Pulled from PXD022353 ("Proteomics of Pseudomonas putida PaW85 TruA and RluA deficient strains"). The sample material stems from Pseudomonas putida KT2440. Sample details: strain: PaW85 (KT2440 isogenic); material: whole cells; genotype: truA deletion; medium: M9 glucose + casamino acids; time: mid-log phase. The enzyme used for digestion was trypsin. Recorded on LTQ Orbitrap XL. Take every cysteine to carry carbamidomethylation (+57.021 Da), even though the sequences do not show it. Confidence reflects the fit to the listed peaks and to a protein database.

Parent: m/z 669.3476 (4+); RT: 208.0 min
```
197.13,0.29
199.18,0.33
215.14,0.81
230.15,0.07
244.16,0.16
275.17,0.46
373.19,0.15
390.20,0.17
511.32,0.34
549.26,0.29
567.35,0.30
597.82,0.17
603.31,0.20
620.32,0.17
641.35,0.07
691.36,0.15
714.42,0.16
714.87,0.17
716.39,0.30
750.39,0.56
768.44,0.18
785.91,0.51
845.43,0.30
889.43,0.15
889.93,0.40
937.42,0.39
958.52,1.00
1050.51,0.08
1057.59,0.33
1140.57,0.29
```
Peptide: EITKLFENEAAFSHVLELNVDGAK
Estimated probability: 99%
Monoisotopic mass: 2673.3650 Da | Intensity explained: 64% | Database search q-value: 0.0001 | Source protein: Large ribosomal subunit protein bL25 (rplY, Q88PX7) | Location: 48-71 | Species: Pseudomonas putida | Neutral mass: 2673.361 Da
Peak annotations:
a(2): 215.14
int. TK: 230.15
y(3): 275.17
y(4): 390.20
b(5)-H2O: 567.35
y(11) 2+: 597.82
y(6): 603.31
y(12) 2+: 641.35
b(18) 3+: 691.36
b(6)-H2O: 714.42
y(13) 2+: 714.87
y(7): 716.39
y(14) 2+: 750.39
y(15) 2+: 785.91
y(8): 845.43
y(9): 958.52
y(10): 1057.59